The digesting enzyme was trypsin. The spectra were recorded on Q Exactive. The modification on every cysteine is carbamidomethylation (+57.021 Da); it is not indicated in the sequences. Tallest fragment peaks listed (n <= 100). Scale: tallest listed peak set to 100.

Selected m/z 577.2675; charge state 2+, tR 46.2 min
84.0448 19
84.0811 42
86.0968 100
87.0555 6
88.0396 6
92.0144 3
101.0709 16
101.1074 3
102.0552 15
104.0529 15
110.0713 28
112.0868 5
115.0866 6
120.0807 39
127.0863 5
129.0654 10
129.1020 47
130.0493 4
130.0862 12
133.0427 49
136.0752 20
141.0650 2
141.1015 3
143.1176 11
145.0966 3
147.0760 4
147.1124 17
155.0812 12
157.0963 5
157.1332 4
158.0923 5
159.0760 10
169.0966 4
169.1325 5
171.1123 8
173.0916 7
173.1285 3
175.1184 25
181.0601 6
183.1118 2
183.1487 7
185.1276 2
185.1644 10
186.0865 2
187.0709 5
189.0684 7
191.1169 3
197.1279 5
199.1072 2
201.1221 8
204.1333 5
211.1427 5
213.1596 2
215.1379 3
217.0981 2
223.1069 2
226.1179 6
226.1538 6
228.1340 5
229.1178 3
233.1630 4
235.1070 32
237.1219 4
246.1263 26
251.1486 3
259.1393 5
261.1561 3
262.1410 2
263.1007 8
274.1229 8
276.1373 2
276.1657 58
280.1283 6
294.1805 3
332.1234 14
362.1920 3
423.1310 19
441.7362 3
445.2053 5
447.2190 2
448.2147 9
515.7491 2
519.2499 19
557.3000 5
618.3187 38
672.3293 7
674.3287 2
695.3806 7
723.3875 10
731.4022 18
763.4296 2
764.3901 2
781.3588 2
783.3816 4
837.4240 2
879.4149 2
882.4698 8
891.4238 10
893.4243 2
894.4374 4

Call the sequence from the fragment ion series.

For the precursor at m/z 577.2675 in charge state 2+, the neutral mass is 1152.520 Da.

The y ladder begins at 19.018 (water plus a proton) and is read from the C-terminus:
y1 175.1184: +156.1006 = R
y2 276.1657: +101.0473 = T
y4 448.2147: +172.0490 = a gap that fits D + G (order open)
y5 519.2499: +71.0352 = A
y6 618.3187: +99.0688 = V
y7 731.4022: +113.0835 = L/I
y8 891.4238: +160.0216 = C(+57.02)
MH+ minus the last y ion: 262.10 = a gap that fits D + F (order open)

From a start of one proton (1.007), the b ions read from the N-terminal end:
b2 263.1007: +262.0934 = a gap that fits D + F, or M + M (order open)
b3 423.1310: +160.0303 = C(+57.02)

What the steps support is [262.0934]CLVA[172.0490]TR; they leave the rest open. L = Leu or Ile.

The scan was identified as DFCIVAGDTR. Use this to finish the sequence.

262.0934 Da is DF, whose residues add up to 262.095.
172.0490 Da is GD, whose residues add up to 172.048.
The whole peptide comes to 1152.523 Da, against 1152.520 measured.

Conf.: very high, 99%
Fragment assignments: 86.10 [imm. L/I], 276.17 [y2], 133.04 [imm. C(cam)], 120.08 [imm. F], 618.32 [y6], 235.11 [a2], 175.12 [y1], 519.25 [y5], 423.13 [b3], 731.40 [y7], 891.42 [y8], 448.21 [y4], 263.10 [b2], 88.04 [a1], 158.09 [y1-NH3], 112.09 [imm. R-NH3], 228.13 [int. VAG], 259.14 [y2-NH3]